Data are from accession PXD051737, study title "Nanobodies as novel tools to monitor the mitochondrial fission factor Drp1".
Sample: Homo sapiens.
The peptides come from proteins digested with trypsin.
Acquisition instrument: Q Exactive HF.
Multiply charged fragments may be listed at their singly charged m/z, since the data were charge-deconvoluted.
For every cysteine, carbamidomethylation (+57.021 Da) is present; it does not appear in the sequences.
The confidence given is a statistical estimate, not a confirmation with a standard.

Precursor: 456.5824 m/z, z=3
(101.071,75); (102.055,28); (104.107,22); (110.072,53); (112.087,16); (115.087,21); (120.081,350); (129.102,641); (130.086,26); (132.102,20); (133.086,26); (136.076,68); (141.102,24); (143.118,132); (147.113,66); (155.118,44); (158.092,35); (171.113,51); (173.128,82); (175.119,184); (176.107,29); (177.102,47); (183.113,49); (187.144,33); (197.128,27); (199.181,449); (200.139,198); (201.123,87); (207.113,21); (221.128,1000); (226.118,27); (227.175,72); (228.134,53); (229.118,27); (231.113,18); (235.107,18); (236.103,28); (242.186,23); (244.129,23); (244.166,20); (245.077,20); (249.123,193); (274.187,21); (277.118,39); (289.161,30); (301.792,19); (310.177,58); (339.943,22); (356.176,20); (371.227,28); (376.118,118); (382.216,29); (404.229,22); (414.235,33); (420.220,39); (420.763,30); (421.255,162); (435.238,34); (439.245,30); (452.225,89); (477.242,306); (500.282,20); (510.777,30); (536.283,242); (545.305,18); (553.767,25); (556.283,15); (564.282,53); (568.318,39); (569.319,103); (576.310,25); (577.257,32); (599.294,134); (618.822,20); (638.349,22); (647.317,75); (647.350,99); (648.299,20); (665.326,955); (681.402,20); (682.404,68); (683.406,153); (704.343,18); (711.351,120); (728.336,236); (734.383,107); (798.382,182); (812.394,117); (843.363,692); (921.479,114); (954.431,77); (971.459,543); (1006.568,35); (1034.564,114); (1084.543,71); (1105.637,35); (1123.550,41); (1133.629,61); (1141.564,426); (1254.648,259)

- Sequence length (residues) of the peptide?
  Number of residues: 11.

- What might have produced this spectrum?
  - IIGLKDEFYNR: secure, 99%

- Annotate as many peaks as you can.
  y1 (175.119) | y2 (289.161) | y3 (452.225) | y4 (599.294) | y5 (728.336) | y6 (843.363) | y7 (971.459) | y8 (1084.543) | y9 (1141.564) | y10 (1254.648) | b2 (227.175) | y1-NH3 (158.092) | y7-NH3 (954.431) | y9-H2O (1123.550) | y10-H2O²⁺ (618.822) | a2 (199.181) | GLKD internal (414.235) | Imm-E (102.055) | Imm-R-NH3 (112.087) | Imm-F (120.081) | Imm-Y (136.076)

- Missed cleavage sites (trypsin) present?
  Yes, 1; the enzyme did not cut after K5.